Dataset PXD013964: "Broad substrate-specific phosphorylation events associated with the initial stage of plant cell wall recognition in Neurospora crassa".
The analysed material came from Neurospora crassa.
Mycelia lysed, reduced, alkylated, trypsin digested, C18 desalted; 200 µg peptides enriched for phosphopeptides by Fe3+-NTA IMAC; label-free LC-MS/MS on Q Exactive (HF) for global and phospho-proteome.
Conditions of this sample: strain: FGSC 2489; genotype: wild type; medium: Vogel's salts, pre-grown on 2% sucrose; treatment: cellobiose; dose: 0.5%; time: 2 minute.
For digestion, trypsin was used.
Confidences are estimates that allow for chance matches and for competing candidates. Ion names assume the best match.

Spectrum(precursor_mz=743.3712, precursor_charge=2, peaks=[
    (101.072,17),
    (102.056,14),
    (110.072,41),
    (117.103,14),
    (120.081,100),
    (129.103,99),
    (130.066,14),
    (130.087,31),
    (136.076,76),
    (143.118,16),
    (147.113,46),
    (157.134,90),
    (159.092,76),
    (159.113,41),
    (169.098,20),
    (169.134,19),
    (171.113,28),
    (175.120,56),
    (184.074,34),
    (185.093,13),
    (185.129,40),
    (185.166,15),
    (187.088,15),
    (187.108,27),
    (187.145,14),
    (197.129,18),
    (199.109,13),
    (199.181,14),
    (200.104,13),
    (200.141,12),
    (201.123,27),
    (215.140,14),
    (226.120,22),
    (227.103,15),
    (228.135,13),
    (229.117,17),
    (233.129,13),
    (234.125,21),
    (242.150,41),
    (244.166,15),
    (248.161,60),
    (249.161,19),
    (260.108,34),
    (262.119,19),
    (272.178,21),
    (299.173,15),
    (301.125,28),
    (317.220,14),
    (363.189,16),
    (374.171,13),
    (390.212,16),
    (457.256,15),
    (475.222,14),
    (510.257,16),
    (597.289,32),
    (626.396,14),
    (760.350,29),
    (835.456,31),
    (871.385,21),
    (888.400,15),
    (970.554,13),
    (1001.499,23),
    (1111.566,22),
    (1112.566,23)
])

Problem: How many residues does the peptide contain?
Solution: 13 residues.

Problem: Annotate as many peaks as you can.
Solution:
147.113 y1 +K
248.161 y2 +T
363.189 y3 +D
510.257 y4 +F
597.289 y5 +S
760.350 y6 +Y
1001.499 y8 +LQ
185.129 b2 +AL
242.150 b3 +G
299.173 b4 +G
129.103 y1-H2O
130.087 y1-NH3
871.385 y7-NH3
157.134 a2
143.118 LG-CO internal
171.113 LG internal
228.135 LGG internal
101.072 imm(Q)
120.081 imm(F)
136.076 imm(Y)
159.092 imm(W)

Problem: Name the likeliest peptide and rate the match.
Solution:
1. ALGGWLQYSFDTK	99%

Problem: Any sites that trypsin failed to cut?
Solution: Missed sites: 0.

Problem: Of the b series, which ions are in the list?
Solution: b2, b3 and b4.

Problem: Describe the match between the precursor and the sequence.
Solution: The expected m/z is 743.3723, making the error -1.4 ppm.

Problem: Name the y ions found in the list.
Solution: y1, y2, y3, y4, y5, y6 and y8.